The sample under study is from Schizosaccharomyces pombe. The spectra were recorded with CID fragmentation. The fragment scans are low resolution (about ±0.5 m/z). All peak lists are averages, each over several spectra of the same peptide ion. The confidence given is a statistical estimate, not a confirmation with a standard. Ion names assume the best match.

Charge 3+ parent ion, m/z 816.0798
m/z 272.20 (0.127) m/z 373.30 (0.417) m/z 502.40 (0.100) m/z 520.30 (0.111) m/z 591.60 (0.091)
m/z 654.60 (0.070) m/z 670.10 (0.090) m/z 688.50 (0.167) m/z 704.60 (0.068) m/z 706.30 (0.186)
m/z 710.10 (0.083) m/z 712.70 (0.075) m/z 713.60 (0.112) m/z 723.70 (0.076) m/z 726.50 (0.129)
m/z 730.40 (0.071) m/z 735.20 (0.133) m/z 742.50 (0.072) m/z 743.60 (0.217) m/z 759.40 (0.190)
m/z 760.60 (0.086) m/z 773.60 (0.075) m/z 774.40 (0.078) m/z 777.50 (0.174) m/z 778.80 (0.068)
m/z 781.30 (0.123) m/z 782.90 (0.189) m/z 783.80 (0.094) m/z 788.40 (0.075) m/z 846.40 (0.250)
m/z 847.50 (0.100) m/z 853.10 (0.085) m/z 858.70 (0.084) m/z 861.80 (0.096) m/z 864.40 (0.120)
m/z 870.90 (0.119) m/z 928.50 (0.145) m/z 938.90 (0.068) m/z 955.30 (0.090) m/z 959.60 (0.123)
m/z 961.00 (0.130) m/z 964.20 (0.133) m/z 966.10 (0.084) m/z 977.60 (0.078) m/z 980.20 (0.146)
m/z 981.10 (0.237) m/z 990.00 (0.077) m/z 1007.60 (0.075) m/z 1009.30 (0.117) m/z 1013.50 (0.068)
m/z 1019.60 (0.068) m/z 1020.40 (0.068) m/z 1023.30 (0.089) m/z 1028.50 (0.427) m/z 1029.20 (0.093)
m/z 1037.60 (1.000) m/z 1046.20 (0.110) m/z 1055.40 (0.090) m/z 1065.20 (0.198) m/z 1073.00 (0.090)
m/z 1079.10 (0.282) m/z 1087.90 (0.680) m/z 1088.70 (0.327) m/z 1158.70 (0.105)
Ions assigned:
- b19^2, 1037.60
- b20^2, 1087.90
- b19-H2O^2, 1028.50
- y3, 373.30
- b20-H2O^2, 1079.10
- y8-H2O, 846.40
- y7-H2O, 759.40
- b14-H2O^2, 782.90
- y6, 706.30
- y7, 777.50
- b17^2, 928.50
- b18^2, 964.20
- b13-H2O^2, 726.50
- y2, 272.20
- y9-H2O, 959.60
- y8, 864.40
- b16^2, 870.90
- y4, 520.30
- y8-H2O 13C, 847.50
- y4-H2O, 502.40
- y19^2, 1055.40
- y7-H2O 13C, 760.60
- y9, 977.60
Likeliest peptide: SLHLFDSLNDDVLLSADAFTPR 99%
Modifications: none | Explained intensity: 55% | Bond coverage: 9 of 21 | Source protein: Nucleoporin nup189 (nup189, Q9UTK4) | Taxon: Schizosaccharomyces pombe | Stretches of unproven order: S1-H3, L4-L13, P21-R22